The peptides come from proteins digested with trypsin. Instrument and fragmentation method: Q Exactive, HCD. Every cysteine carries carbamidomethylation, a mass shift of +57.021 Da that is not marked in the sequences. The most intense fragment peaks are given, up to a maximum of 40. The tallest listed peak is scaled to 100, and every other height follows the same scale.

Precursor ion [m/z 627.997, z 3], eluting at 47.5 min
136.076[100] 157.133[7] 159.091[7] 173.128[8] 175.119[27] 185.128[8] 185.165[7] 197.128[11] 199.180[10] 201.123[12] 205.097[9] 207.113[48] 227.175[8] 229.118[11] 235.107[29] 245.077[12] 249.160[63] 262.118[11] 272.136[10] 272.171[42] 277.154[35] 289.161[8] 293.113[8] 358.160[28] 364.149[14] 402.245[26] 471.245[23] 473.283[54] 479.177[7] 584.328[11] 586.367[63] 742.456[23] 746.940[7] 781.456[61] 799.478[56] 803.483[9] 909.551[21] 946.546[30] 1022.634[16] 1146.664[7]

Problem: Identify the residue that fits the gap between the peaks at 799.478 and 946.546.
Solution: The match is phenylalanine (F): gap 147.068, residue mass 147.068.

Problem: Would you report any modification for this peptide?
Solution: No, nothing to report.

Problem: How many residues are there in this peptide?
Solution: The peptide is 18 residues long.

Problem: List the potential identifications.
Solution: AYEADSVSIFGGVIALNR
Estimated confidence: 99%

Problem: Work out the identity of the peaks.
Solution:
175.12 → y_1
289.16 → y_2
402.25 → y_3
473.28 → y_4
586.37 → y_5
742.46 → y_7
799.48 → y_8
946.55 → y_9
1146.66 → y_11
235.11 → b_2
364.15 → b_3
272.14 → y_2-NH3
207.11 → a_2
157.13 → int. IA-CO
173.13 → int. SI-CO
185.13 → int. IA
201.12 → int. SI
205.10 → int. FG
262.12 → int. FGG
293.11 → int. YE
479.18 → int. YEAD
136.08 → immonium Y

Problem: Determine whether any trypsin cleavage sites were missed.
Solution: No missed sites.

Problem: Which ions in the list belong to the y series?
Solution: y1, y2, y3, y4, y5, y7, y8, y9 and y11.

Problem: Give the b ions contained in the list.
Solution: b2 and b3.